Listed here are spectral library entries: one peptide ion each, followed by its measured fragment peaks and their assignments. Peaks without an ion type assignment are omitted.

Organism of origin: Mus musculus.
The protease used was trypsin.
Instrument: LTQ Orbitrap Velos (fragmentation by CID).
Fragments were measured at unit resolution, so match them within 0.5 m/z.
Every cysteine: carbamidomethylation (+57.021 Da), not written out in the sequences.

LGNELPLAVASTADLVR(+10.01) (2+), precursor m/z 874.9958
414.37 40 b4
499.36 41 a5
509.35 24 b5-H2O
510.34 77 b5-NH3
511.39 22 b5-NH3 M+1
512.35 29 y4
527.35 117 b5
528.37 40 b5 M+1
583.45 46 y5
684.58 57 y6
685.64 20 y6 M+1
720.63 33 b7-NH3
737.66 31 b7
771.64 172 y7
772.68 43 y7 M+1
791.61 67 b8-NH3
792.54 23 b8-NH3 M+1
808.58 79 b8
809.74 33 b8 M+1
842.67 298 y8
843.70 110 y8 M+1
890.69 63 b9-NH3
891.71 33 b9-NH3 M+1
907.76 57 b9
908.77 22 b9 M+1
941.73 214 y9
942.76 98 y9 M+1
961.66 32 b10-NH3
962.73 23 b10-NH3 M+1
978.76 66 b10
1012.73 98 y10
1013.79 50 y10 M+1
1065.79 34 b11
1125.78 33 y11
1222.83 999 y12
1223.83 489 y12 M+1
1565.12 21 b16
Probability correct: 0.99

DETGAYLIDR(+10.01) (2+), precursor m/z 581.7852
185.11 66 y1
217.12 118 a2
245.13 205 b2
300.28 170 y2
318.30 48 a3
346.24 100 b3
385.32 67 b4-H2O
413.36 347 y3
450.85 323 y8-H2O²⁺
456.31 172 b5-H2O
474.27 179 b5
526.41 508 y4
527.41 55 y4 M+1
619.35 101 b6-H2O
637.40 127 b6
689.51 999 y5
690.54 61 y5 M+1
732.49 92 b7-H2O
750.49 140 b7
760.57 199 y6
817.59 520 y7
818.55 81 y7 M+1
845.60 76 b8-H2O
863.54 108 b8
918.64 541 y8
919.67 93 y8 M+1
Probability correct: 0.99